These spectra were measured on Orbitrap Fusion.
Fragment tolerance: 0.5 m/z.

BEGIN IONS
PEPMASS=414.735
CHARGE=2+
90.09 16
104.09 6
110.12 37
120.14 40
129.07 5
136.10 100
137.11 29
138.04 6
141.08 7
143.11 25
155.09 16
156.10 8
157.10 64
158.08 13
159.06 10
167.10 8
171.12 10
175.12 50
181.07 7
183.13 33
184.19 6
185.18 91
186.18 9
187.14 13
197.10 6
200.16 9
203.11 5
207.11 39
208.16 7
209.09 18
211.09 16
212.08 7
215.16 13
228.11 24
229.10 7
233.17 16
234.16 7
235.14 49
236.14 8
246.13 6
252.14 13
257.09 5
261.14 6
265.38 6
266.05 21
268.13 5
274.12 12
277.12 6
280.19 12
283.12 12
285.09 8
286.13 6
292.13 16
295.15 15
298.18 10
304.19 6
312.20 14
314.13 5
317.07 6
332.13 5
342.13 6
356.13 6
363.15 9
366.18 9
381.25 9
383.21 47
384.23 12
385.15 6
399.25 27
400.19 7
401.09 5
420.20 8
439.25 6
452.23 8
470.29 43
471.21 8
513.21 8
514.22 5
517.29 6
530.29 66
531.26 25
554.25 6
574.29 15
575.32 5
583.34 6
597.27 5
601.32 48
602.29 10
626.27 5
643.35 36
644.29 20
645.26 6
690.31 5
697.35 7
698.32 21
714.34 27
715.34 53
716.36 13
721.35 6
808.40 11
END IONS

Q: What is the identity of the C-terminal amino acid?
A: Arginine [R].

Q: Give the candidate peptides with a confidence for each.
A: LNMATLR[Label:13C(6)15N(4)]
Probability correct: 99%

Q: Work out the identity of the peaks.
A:
- 104.09: M immonium
- 167.10: y1-H2O
- 185.18: y1
- 200.16: a2
- 211.09: b2-NH3
- 228.11: b2
- 280.19: y2-H2O
- 298.18: y2
- 342.13: b3-NH3
- 381.25: y3-H2O
- 399.25: y3
- 400.19: y3 isotope
- 452.23: y4-H2O
- 470.29: y4
- 471.21: y4 isotope
- 513.21: b5-H2O
- 583.34: y5-H2O
- 601.32: y5
- 602.29: y5 isotope
- 626.27: b6-H2O
- 697.35: y6-H2O
- 698.32: y6-NH3
- 715.34: y6
- 716.36: y6 isotope

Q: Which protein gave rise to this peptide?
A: ATP-dependent RNA helicase A (DHX9, Q08211), residues 945 to 951.